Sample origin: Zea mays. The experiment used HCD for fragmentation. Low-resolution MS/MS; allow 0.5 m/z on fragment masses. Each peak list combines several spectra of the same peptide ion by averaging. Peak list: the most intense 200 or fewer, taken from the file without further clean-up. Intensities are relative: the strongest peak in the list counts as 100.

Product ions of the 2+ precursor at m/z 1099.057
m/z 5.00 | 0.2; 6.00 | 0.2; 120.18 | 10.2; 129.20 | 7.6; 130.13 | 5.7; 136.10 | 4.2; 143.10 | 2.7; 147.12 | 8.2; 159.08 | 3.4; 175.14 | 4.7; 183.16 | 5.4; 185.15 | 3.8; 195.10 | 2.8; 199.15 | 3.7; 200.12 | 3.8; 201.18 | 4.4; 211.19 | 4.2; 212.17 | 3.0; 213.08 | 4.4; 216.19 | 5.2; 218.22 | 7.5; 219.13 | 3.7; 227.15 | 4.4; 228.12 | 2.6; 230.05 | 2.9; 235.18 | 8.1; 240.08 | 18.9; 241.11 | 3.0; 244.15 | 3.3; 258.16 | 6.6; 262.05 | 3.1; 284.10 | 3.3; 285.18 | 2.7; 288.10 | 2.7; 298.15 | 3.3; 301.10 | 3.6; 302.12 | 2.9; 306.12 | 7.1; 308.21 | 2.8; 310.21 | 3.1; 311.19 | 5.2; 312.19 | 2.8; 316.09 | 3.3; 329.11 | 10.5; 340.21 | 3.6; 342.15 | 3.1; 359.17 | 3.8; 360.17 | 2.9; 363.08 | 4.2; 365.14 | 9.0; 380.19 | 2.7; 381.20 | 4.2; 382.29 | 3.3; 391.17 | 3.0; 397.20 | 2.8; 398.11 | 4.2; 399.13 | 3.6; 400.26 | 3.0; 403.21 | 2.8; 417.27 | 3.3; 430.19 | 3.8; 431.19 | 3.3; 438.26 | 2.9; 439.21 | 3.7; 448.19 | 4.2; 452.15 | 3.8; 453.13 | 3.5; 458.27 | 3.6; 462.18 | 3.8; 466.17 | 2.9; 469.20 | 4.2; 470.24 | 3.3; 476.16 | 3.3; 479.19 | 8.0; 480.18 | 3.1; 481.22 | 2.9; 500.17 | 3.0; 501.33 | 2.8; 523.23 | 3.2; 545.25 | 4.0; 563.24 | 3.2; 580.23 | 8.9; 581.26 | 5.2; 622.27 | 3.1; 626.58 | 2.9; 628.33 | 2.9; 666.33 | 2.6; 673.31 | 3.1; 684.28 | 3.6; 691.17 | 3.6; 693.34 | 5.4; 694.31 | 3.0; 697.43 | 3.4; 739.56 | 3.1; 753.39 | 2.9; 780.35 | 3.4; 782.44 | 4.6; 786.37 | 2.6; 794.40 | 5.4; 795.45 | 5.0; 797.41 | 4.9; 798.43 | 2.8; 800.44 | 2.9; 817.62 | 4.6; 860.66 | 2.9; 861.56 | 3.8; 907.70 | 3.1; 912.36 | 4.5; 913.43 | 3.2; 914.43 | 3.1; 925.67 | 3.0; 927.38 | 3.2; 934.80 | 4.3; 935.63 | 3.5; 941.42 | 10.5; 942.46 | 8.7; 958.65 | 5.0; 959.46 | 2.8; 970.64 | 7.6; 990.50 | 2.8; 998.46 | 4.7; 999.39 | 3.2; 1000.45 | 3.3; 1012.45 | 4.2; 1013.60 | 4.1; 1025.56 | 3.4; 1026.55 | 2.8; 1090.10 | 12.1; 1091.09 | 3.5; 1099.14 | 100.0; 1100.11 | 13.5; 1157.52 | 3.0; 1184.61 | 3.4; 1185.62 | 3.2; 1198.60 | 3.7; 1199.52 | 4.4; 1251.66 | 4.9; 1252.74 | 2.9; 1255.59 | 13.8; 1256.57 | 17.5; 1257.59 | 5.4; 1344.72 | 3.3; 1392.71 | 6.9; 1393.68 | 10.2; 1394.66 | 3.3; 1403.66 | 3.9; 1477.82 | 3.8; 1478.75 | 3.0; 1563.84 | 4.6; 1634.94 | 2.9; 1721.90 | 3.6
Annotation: 147.12: y1 +K | 218.22: y2 +A | 365.14: y3 +F | 480.18: y4 +N[Deamidated] | 581.26: y5 +T | 694.31: y6 +L | 1199.52: y10 | 1256.57: y11 +G | 1393.68: y12 +H | 697.43: y12²⁺ | 1563.84: y14 +GL | 782.44: y14²⁺ | 1634.94: y15 +A | 1721.90: y16 +S | 861.56: y16²⁺ | 970.64: y18²⁺ +AF | 258.16: b3 +GTV | 329.11: b4 +A | 476.16: b5 +F | 563.24: b6 +S | 691.17: b8 +AG | 941.42: b10 +LH | 998.46: b11 +G | 1184.61: b12 +W | 1255.59: b13 +A | 200.12: y2-H2O | 462.18: y4-H2O | 240.08: b3-H2O | 311.19: b4-H2O | 458.27: b5-H2O | 545.25: b6-H2O | 673.31: b8-H2O | 786.37: b9-H2O | 230.05: a3 | 301.10: a4 | 448.19: a5 | 1090.10: precursor-H2O²⁺ | 120.18: imm F | 999.39: b11 iso1 | 1257.59: y11 iso1 | 1394.66: y12 iso1
Candidates, best first:
1) GTVAFSAGLHGWAFTLTN[Deamidated]FAK	99%
Elemental formula: C104H149N25O28
Monoisotopic mass: 2196.1004 Da
Explained intensity: 32%
Cleavages seen: 17 of 20